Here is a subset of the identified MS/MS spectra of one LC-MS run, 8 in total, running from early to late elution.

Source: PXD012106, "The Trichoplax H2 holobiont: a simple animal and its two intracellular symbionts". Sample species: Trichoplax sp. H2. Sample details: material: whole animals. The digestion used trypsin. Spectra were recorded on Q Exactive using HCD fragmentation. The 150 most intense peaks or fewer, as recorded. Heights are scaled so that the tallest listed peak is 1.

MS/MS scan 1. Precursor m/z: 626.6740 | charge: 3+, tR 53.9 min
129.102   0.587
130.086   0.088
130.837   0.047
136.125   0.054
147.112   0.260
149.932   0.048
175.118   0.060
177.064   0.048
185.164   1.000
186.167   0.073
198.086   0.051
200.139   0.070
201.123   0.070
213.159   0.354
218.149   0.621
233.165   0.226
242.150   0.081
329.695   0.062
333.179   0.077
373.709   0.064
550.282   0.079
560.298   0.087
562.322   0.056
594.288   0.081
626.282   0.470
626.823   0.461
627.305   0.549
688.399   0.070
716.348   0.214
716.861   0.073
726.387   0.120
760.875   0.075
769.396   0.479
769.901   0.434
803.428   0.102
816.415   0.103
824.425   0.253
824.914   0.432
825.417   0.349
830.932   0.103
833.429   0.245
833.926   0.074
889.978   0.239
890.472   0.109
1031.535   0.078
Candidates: {"VLQSGPHKLDDKNIDAK": 0.99}
Peaks accounted for:
y1	147.11
y2	218.15
y3	333.18
y5	560.30
y6	688.40
y7	803.43
y9	1031.54
y14²⁺	769.40
y15²⁺	833.43
y16²⁺	889.98
b2	213.16
b15²⁺	830.93
y1-H2O	129.10
y1-NH3	130.09
y2-H2O	200.14
y2-NH3	201.12
y14-NH3²⁺	760.88
y15-H2O²⁺	824.43
y15-NH3²⁺	824.91
a2	185.16
internal LQ	242.15
a2 isotope	186.17
y14²⁺ isotope	769.90
y15-NH3²⁺ isotope	825.42
y15²⁺ isotope	833.93

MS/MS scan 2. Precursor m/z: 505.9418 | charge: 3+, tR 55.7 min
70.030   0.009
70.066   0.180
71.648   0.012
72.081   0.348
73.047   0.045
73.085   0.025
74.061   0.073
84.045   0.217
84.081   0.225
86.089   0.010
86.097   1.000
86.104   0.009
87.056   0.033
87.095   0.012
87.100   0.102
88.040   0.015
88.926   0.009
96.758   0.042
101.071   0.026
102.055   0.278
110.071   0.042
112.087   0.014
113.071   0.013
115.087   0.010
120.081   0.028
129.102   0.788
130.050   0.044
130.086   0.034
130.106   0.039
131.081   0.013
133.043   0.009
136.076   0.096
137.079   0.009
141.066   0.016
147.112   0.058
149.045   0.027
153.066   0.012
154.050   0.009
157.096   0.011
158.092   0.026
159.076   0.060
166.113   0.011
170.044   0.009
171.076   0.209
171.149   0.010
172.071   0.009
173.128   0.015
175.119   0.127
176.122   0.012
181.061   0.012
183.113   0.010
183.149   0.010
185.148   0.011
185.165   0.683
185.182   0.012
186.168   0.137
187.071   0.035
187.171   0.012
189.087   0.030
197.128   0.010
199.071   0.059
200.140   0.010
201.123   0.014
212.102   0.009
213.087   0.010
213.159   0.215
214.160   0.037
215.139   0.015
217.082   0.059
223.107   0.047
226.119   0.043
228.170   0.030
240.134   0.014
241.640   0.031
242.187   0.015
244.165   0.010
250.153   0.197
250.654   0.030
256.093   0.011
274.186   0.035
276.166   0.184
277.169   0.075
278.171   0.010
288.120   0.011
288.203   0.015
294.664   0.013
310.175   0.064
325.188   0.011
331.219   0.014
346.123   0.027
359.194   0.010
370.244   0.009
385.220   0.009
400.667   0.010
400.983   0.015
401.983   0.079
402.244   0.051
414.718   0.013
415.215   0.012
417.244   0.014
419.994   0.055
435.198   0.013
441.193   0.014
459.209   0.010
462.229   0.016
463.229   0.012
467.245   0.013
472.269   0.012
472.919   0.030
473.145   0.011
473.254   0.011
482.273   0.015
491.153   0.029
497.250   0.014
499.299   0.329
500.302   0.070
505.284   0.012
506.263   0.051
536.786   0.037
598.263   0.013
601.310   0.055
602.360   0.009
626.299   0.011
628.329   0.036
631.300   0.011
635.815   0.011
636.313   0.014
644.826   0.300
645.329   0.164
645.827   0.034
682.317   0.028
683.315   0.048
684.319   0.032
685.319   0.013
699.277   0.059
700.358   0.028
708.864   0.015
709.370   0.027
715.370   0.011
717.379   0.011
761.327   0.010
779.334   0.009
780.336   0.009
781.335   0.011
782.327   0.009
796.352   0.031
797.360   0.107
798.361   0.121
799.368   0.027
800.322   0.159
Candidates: {"VKSEELLEQERR": 0.99}
Peaks accounted for:
y1	175.12
y2	331.22
y2²⁺	166.11
y4²⁺	294.66
y7²⁺	472.27
y8²⁺	536.79
y9²⁺	601.31
y10²⁺	644.83
y11³⁺	472.92
b2	228.17
y1-NH3	158.09
y10-H2O²⁺	635.82
y10-NH3²⁺	636.31
y11-NH3²⁺	700.36
internal SEE	346.12
internal SEEL	459.21
immonium V	72.08
immonium E-H2O	84.05
immonium K-NH3	84.08
immonium L/I	86.10
immonium Q	101.07
immonium E	102.06
immonium R-NH3	112.09
immonium V isotope	73.09
y1 isotope	176.12
y11³⁺ isotope	473.25
y10²⁺ isotope	645.33
y10²⁺ 2nd isotope	645.83

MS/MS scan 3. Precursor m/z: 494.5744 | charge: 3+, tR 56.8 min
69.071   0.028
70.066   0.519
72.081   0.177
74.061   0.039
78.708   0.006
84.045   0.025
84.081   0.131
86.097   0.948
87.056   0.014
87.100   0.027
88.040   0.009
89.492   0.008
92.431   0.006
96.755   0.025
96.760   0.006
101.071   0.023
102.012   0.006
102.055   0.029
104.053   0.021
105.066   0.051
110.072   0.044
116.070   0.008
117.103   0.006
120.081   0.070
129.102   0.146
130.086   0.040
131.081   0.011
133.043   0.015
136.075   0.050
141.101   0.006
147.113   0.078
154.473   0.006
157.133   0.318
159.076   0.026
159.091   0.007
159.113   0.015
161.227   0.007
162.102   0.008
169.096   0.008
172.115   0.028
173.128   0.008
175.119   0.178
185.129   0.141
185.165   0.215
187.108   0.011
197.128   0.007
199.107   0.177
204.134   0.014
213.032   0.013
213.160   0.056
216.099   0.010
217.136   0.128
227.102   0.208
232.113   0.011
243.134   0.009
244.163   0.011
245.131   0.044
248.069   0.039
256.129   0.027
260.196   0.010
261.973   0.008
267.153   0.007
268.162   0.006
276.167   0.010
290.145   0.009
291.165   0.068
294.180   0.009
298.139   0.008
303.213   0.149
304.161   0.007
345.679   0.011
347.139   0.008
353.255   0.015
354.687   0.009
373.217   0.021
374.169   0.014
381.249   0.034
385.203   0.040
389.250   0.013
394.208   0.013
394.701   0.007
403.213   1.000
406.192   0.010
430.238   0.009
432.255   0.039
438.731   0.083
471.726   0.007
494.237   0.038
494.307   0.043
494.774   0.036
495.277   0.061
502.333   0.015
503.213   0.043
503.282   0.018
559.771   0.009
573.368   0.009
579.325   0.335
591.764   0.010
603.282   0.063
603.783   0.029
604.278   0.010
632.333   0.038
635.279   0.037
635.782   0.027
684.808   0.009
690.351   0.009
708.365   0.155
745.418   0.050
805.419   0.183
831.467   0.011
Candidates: {"IVSC(+57.02)VVM(+15.99)RDDSGK": 0.99}
Peaks accounted for:
y1	147.11
y1²⁺	74.06
y2	204.13
y3	291.17
y4	406.19
y10²⁺	591.76
y11²⁺	635.28
y12²⁺	684.81
b2	213.16
y1-H2O	129.10
y1-NH3	130.09
y2-NH3	187.11
y5-H2O	503.21
y11-CH4SO²⁺	603.28
a2	185.17
internal VSC(+57.02)	347.14
internal VM(+15.99)R	403.21
immonium V	72.08
immonium K-NH3	84.08
immonium L/I	86.10
immonium D	88.04
immonium M	104.05
immonium C(cam)	133.04
immonium L/I isotope	87.10
y11-CH4SO²⁺ isotope	603.78
y11²⁺ isotope	635.78
Probably mixed in: LAPEFEKR [z=2] - y1 175.12, b2 185.13, y2 303.21, y3 432.26, y4 579.33, y5 708.37, y6 805.42

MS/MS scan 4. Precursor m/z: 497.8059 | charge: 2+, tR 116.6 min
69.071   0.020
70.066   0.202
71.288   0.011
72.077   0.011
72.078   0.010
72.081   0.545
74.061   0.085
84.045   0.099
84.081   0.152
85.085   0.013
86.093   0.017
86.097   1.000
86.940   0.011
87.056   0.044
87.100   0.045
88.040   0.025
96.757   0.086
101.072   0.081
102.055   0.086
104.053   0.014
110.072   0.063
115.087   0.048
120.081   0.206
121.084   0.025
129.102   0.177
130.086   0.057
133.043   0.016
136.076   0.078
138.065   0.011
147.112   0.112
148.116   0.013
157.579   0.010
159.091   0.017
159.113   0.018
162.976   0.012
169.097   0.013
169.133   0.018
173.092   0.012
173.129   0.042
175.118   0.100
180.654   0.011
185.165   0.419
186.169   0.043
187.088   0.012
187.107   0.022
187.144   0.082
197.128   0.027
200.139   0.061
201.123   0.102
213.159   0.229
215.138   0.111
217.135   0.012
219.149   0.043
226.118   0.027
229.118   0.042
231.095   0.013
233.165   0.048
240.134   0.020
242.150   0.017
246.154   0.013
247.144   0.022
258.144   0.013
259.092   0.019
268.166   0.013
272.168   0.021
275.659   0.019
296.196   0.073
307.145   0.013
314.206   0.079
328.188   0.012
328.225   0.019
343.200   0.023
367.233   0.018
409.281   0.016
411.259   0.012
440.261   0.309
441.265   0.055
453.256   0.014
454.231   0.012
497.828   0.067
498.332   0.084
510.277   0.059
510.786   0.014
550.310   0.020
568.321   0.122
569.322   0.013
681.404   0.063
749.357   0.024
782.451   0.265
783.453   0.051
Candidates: {"IVTLQPPAR": 0.99}
Peaks accounted for:
y1	175.12
y2	246.15
y4	440.26
y5	568.32
y6	681.40
y7	782.45
b2	213.16
b3	314.21
b3-H2O	296.20
b4-H2O	409.28
a2	185.17
internal PA	169.10
internal VT-CO	173.13
internal TL-CO	187.14
internal TL-H2O	197.13
internal VT	201.12
internal TL	215.14
internal QP	226.12
internal LQ	242.15
immonium P	70.07
immonium V	72.08
immonium T	74.06
immonium Q-NH3	84.05
immonium L/I	86.10
immonium Q	101.07
immonium L/I isotope	87.10
a2 isotope	186.17
y4 isotope	441.27
y5 isotope	569.32
y7 isotope	783.45

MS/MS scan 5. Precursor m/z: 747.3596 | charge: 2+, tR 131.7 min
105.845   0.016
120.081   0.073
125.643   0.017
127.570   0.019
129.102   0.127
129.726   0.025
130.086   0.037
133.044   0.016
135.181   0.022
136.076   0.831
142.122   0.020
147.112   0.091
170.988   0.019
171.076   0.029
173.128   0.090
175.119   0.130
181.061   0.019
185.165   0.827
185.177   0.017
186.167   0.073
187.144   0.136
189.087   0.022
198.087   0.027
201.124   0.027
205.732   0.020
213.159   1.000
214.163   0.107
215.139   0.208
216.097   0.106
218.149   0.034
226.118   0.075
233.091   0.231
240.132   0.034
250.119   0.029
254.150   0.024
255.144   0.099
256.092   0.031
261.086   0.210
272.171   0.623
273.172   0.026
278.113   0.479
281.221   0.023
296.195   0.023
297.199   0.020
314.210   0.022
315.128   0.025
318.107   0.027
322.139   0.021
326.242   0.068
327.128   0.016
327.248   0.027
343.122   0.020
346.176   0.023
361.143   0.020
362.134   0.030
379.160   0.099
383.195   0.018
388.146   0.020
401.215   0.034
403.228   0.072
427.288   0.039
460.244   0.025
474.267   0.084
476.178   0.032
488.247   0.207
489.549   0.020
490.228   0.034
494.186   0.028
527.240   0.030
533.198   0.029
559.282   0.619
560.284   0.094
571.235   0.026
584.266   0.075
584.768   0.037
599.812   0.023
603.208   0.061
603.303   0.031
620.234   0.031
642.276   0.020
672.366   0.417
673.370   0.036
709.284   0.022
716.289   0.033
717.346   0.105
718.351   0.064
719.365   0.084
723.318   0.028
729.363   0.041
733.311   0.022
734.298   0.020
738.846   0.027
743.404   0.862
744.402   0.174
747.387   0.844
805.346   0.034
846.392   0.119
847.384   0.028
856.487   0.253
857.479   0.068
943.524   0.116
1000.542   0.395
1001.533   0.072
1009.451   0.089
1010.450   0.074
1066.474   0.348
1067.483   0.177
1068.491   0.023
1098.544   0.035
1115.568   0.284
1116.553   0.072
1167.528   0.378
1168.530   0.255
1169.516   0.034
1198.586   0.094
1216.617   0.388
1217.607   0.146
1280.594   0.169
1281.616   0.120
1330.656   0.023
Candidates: {"YNTDGSIAIASEPR": 0.90}
Peaks accounted for:
y1	175.12
y2	272.17
y3	401.22
y4	488.25
y5	559.28
y6	672.37
y7	743.40
y8	856.49
y9	943.52
y10	1000.54
y11	1115.57
y12	1216.62
y13	1330.66
b2	278.11
b3	379.16
b4	494.19
y2-NH3	255.14
y11-NH3	1098.54
y12-H2O²⁺	599.81
b2-NH3	261.09
b3-NH3	362.13
b4-H2O	476.18
b5-H2O	533.20
b6-H2O	620.23
b7-H2O	733.31
b7-NH3	734.30
a2	250.12
p-NH3²⁺	738.85
internal SI-CO	173.13
internal NT-H2O	198.09
internal SI	201.12
internal NT	216.10
internal NTDG	388.15
immonium Y	136.08
y2 isotope	273.17
y5 isotope	560.28
y6 isotope	673.37
y7 isotope	744.40
Probably mixed in: IVITGYENEANAAK [z=2] - y1 147.11, b2 213.16, y2 218.15, b3 326.24, y4 403.23, b4 427.29, y5 474.27, y8 846.39, y9 1009.45, y10 1066.47, y11 1167.53

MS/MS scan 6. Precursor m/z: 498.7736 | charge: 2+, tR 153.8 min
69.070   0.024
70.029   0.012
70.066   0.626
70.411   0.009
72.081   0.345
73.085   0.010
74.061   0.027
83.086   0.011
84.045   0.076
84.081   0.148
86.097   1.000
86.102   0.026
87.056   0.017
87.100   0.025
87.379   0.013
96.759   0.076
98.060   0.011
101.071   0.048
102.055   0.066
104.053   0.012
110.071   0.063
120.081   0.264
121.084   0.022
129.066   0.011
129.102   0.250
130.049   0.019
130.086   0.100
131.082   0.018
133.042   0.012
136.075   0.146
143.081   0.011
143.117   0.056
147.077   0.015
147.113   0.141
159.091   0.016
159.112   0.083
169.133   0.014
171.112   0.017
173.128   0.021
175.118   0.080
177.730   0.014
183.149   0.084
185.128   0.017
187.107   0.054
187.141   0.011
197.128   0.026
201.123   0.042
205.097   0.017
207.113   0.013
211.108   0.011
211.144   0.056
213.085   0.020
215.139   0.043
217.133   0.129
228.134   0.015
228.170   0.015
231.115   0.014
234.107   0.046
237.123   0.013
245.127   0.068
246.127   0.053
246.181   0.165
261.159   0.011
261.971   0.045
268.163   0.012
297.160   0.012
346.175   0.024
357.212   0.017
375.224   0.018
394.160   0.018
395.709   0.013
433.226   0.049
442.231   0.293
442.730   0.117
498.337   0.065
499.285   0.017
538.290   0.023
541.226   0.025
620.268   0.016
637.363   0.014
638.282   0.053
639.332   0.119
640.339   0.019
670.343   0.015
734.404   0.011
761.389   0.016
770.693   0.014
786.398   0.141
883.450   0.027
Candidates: {"IPFTYEVK": 0.99}
Peaks accounted for:
y1	147.11
y2	246.18
y3	375.22
y4	538.29
y5	639.33
y6	786.40
y7	883.45
y7²⁺	442.23
b2	211.14
y1-H2O	129.10
y1-NH3	130.09
y2-H2O	228.17
y3-H2O	357.21
y7-H2O²⁺	433.23
a2	183.15
internal PF-CO	217.13
internal PF	245.13
internal PFT	346.18
internal TYE	394.16
internal FTYE	541.23
internal PFTYE	638.28
immonium P	70.07
immonium V	72.08
immonium T	74.06
immonium E-H2O	84.05
immonium K-NH3	84.08
immonium L/I	86.10
immonium E	102.06
immonium F	120.08
immonium Y	136.08
immonium V isotope	73.09
immonium L/I isotope	87.10
immonium F isotope	121.08
y7²⁺ isotope	442.73
y5 isotope	640.34

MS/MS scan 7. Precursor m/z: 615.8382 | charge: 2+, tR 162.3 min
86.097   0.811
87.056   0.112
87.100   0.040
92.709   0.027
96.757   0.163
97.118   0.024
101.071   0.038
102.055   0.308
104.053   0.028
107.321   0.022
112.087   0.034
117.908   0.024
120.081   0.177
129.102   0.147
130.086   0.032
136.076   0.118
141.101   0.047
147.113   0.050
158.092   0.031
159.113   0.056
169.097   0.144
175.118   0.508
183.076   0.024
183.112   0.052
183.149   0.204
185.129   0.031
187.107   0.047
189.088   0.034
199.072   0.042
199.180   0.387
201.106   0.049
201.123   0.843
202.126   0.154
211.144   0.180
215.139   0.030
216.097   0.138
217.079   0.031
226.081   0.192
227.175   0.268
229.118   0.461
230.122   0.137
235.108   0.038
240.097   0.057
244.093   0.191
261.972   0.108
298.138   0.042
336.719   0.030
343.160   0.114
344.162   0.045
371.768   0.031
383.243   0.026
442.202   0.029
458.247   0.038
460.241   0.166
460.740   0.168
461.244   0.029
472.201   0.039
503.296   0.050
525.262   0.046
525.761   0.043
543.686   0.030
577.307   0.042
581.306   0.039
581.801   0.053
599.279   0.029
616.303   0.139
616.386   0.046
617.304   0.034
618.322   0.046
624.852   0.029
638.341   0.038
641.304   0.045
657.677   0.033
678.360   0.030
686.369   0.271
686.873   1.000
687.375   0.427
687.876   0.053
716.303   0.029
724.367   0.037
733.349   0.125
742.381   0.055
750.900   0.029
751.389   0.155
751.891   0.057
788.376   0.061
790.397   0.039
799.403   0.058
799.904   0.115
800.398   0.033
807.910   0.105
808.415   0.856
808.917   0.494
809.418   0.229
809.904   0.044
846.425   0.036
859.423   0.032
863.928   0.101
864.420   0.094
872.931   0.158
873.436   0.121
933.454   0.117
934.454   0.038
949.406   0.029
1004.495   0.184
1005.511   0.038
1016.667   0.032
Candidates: {"LLASIDDNTIR": 0.99}
Peaks accounted for:
y1	175.12
y4	503.30
y5	618.32
y6	733.35
y7	846.43
y8	933.45
y9	1004.50
b2	227.18
y1-NH3	158.09
a2	199.18
immonium L/I	86.10
immonium N	87.06
immonium R-NH3	112.09
immonium L/I isotope	87.10
y8 isotope	934.45

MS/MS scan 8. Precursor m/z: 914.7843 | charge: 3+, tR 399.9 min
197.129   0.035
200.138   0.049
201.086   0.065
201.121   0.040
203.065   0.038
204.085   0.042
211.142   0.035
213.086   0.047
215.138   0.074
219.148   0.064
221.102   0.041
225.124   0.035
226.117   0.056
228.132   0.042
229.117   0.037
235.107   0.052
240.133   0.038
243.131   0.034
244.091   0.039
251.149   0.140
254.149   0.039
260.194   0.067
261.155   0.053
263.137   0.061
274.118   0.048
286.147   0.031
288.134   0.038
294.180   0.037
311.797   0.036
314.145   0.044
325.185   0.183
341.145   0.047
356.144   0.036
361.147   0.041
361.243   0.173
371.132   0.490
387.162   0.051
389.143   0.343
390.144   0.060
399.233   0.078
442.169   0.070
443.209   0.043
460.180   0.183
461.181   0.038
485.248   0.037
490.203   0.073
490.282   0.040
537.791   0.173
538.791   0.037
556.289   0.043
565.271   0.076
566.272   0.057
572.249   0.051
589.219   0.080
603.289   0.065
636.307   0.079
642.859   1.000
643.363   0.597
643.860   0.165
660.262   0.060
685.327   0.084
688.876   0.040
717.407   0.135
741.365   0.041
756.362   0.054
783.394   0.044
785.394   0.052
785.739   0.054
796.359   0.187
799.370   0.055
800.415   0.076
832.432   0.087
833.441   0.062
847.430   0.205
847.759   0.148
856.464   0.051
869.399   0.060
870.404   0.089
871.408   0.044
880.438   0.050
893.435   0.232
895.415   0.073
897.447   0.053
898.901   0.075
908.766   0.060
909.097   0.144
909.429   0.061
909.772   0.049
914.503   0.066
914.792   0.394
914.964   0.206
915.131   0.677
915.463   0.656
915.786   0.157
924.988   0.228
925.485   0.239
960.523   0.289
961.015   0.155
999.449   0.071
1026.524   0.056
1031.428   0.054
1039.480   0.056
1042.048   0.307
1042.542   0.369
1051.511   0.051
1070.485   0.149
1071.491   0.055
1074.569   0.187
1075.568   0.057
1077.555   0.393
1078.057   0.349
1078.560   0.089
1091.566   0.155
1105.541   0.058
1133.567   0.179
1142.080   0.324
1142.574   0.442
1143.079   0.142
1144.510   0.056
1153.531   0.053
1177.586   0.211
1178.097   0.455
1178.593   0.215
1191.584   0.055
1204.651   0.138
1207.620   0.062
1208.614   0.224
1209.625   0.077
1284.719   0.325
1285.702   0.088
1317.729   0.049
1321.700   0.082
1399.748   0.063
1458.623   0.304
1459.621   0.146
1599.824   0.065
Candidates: {"DSWAEAYAHLAQDPINKDNLETIK": 0.99}
Peaks accounted for:
y2	260.19
y3	361.24
y4	490.28
y6	717.41
y7	832.43
y8	960.52
y9	1074.57
y9²⁺	537.79
y11	1284.72
y11²⁺	642.86
y12	1399.75
y15²⁺	856.46
y16²⁺	924.99
y18²⁺	1042.05
y19²⁺	1077.56
y20²⁺	1142.08
y21²⁺	1177.59
y22³⁺	847.43
b2	203.07
b3	389.14
b4	460.18
b5	589.22
b6	660.26
b9	1031.43
b10	1144.51
b13	1458.62
b19²⁺	1070.49
y20-NH3²⁺	1133.57
b3-H2O	371.13
b4-H2O	442.17
a3	361.15
p-H2O³⁺	908.77
p-NH3³⁺	909.10
internal TI-H2O	197.13
internal IN-CO	200.14
internal AE	201.09
internal PI	211.14
internal DP	213.09
internal TI	215.14
internal LE-H2O	225.12
internal IN	228.13
internal AY	235.11
internal LE	243.13
internal QD	244.09
internal HL	251.15
internal SW	274.12
internal PIN	325.19
internal QDP	341.15
internal WAE	387.16
internal YAHL	485.25
b3 isotope	390.14
b4 isotope	461.18
y11²⁺ isotope	643.36
y11²⁺ 2nd isotope	643.86
y7 isotope	833.44
y22³⁺ isotope	847.76
p-NH3³⁺ isotope	909.43
y16²⁺ isotope	925.49
y18²⁺ isotope	1042.54
y9 isotope	1075.57
y19²⁺ isotope	1078.06
y19²⁺ 2nd isotope	1078.56
y20²⁺ isotope	1142.57
y20²⁺ 2nd isotope	1143.08
y21²⁺ isotope	1178.10
y21²⁺ 2nd isotope	1178.59
b13 isotope	1459.62